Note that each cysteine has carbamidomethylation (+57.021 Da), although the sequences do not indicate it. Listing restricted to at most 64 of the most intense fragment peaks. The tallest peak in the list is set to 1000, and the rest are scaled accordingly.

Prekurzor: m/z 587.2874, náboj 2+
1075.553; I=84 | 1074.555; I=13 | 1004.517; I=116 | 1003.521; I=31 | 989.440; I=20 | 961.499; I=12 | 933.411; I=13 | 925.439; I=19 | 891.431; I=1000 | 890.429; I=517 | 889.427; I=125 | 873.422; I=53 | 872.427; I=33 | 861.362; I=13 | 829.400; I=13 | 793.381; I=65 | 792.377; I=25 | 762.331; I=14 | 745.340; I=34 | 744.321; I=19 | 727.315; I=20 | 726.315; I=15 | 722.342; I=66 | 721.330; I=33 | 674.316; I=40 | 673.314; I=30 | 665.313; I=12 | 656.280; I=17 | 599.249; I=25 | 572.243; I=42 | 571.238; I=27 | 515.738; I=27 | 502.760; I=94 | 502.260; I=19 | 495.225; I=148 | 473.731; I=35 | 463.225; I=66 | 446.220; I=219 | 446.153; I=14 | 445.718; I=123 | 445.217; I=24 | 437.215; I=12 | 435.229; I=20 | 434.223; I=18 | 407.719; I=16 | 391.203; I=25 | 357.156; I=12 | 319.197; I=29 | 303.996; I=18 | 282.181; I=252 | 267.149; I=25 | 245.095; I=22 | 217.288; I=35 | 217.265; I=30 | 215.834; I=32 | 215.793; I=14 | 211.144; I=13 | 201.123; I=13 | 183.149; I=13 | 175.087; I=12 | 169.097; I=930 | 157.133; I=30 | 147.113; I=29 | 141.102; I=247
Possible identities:
  ALPM[+15.9949]AGPEPM[+15.9949]K (prob. 90%)
Molecular formula: C50H84N12O16S2
Theoretical neutral mass: 1172.5570 Da
Precursor error: +2.8 ppm
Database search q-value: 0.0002
Residues the ladder does not order: A1-L2, M4-A5, G6-E8, P9-M10
Fragment annotation:
147.113,y1
391.203,y3
674.316,y6
989.440,y9
495.225,y9++
282.181,b3
925.439,y9-CH4SO
463.225,y9-CH4SO++
157.133,a2

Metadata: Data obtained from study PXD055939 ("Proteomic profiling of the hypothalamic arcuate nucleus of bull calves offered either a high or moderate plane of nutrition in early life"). The sample was taken from Bos taurus. The sample: material: hypothalamic arcuate nucleus. Proteins were digested with trypsin. Data were collected with HCD fragmentation on Q Exactive HF.